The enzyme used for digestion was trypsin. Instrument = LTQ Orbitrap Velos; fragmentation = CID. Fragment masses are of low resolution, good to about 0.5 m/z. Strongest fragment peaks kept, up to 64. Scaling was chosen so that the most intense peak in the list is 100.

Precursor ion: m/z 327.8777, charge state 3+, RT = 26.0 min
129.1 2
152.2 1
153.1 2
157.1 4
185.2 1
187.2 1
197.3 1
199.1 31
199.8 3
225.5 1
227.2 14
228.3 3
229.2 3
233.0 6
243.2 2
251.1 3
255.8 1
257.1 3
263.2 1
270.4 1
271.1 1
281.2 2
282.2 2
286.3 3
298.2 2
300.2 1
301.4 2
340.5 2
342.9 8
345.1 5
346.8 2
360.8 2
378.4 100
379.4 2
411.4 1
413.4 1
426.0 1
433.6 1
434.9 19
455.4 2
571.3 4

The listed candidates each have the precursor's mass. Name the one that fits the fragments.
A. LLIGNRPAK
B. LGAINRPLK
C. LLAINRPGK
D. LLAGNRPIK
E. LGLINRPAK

Result: C, LLAINRPGK.

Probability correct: 99%
Matched peaks: y5 at 571.3 | y5^2 at 286.3 | y6^2 at 342.9 | y7^2 at 378.4 | y8^2 at 434.9 | b2 at 227.2 | a2 at 199.1